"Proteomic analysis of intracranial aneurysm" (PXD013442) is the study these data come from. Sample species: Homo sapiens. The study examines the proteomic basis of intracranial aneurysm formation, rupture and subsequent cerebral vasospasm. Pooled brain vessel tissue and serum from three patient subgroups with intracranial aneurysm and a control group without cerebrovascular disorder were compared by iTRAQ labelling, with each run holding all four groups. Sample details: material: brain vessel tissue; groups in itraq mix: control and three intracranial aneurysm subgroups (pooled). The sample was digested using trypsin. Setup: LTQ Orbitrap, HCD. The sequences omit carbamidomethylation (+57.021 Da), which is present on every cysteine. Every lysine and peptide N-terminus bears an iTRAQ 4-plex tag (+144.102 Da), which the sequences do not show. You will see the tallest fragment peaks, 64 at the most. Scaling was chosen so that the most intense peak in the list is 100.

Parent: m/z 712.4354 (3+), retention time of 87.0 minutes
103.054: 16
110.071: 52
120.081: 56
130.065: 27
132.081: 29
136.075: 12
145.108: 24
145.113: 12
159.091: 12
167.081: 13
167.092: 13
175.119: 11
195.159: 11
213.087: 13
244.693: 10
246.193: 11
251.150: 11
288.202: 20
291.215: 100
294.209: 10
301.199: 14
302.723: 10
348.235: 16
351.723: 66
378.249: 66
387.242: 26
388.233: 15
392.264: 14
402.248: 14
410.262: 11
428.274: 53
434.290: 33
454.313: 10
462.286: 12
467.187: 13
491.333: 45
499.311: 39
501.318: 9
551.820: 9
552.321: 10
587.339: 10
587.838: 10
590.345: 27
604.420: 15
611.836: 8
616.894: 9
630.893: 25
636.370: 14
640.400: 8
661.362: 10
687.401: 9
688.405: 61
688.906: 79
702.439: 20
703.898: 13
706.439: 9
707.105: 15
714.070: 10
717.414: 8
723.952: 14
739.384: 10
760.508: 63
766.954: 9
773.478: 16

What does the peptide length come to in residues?
Number of residues: 15.

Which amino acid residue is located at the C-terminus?
Residue: lysine (K).

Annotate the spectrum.
291.215 → y1
688.906 → b9++ M+1
378.249 → y2
760.508 → y6
688.405 → b9++
120.081 → imm(F)
491.333 → y3
434.290 → a3
590.345 → b4
630.893 → b8++
604.420 → y4
723.952 → y10++
462.286 → b3
159.091 → imm(W)
706.439 → p-H2O+++
687.401 → int(WLKN(+0.98))
501.318 → int(LKN(+0.98))

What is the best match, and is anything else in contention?
1) LGFQVWLKN(+0.98)GVILSK (prob. 99%)

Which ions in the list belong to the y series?
y1, y2, y3, y4, y6 and y10.